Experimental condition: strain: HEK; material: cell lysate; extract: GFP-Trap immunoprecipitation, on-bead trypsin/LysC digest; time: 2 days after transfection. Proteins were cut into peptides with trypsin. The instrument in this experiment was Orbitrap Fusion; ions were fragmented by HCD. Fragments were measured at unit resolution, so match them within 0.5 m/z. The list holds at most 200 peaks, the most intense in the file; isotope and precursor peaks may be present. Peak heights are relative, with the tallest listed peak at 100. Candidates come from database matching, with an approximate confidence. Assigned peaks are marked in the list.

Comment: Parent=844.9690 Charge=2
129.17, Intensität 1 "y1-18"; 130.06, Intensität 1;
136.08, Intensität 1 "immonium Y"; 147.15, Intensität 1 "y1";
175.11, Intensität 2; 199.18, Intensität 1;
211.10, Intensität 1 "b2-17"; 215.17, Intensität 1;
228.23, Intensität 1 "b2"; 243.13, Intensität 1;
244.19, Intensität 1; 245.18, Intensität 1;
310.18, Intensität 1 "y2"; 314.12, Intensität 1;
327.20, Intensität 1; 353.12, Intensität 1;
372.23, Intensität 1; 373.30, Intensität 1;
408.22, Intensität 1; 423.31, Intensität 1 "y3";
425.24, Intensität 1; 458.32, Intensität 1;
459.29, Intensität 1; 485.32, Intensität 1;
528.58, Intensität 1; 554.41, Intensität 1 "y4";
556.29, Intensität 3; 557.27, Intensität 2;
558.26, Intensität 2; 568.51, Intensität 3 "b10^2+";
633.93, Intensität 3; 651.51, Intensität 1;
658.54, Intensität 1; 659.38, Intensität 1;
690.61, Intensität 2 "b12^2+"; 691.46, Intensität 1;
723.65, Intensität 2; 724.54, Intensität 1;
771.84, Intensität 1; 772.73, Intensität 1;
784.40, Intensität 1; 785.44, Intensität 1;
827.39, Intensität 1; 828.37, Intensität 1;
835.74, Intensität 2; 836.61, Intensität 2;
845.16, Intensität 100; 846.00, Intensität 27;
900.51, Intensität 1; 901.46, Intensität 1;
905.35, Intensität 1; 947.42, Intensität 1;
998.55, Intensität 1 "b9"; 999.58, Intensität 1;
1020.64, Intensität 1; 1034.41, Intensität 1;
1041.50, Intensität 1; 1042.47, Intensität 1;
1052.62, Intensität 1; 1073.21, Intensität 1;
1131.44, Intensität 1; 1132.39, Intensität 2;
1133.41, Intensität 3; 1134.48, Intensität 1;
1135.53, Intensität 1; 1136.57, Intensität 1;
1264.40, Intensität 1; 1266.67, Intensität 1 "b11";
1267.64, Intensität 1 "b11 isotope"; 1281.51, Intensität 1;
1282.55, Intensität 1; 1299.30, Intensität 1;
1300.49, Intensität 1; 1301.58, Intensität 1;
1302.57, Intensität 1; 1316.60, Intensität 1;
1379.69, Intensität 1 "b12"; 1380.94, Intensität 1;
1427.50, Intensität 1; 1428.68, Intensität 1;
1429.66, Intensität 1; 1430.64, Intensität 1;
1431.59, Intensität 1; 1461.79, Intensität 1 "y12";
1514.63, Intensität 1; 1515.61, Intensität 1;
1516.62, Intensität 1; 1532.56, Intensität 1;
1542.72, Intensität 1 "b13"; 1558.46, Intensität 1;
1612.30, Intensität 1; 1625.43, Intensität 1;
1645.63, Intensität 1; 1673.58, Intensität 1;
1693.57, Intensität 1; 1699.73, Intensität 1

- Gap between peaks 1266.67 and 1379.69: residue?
  Observed 113.02, residue mass 113.08, matched to leucine or isoleucine (L/I).

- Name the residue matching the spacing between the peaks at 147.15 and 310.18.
  Gap 163.03: tyrosine (Y), residue mass 163.06.

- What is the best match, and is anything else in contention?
  ARPVQIAVYHMLYK 0.99

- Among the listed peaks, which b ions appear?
  b2, b9, b10, b11, b12 and b13.